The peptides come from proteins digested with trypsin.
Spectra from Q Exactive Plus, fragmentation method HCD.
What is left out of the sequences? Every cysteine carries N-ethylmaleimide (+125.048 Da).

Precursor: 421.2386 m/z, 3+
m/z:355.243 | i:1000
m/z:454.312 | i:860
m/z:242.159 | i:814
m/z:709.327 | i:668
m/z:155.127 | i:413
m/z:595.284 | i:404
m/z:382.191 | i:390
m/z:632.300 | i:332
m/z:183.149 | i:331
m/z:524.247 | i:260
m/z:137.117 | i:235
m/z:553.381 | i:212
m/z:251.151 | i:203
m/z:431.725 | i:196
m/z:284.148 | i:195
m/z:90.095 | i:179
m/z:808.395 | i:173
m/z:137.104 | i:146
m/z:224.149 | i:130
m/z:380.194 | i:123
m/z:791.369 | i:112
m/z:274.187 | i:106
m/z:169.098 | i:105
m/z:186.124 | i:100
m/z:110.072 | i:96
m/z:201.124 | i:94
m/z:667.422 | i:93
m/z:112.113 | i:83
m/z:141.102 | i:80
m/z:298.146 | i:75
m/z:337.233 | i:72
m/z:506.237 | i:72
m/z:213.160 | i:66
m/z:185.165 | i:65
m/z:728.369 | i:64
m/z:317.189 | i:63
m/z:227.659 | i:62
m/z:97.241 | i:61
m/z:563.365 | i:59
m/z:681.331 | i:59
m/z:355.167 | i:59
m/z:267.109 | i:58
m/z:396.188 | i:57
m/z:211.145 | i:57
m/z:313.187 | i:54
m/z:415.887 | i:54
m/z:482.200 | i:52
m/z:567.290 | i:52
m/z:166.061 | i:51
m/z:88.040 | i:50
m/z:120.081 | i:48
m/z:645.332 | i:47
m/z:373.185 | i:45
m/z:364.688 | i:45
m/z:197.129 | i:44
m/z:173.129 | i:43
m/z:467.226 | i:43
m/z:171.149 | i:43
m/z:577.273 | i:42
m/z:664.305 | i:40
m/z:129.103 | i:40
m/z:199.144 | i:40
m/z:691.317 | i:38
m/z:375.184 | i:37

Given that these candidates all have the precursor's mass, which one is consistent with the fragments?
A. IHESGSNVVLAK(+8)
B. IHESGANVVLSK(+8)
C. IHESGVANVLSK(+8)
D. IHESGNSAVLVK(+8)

It is B, IHESGANVVLSK(+8).

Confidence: 0.99
Fragment assignments: 110.072 [immonium H], 137.117 [y1-H2O], 155.127 [y1], 171.149 [internal VV-CO], 173.129 [internal LS-CO], 185.165 [internal VL-CO], 199.144 [internal VV], 201.124 [internal LS], 213.160 [internal VL], 224.149 [y2-H2O], 227.659 [y4^2], 242.159 [y2], 251.151 [b2], 267.109 [internal HE], 298.146 [b6^2], 313.187 [internal NVV], 337.233 [y3-H2O], 355.167 [b7^2], 355.243 [y3], 380.194 [b3], 396.188 [b8-NH3^2], 454.312 [y4], 467.226 [b4], 506.237 [b5-H2O], 524.247 [b5], 553.381 [y5], 567.290 [a6], 577.273 [b6-H2O], 595.284 [b6], 667.422 [y6], 681.331 [a7], 691.317 [b7-H2O], 709.327 [b7], 791.369 [b8-NH3], 808.395 [b8]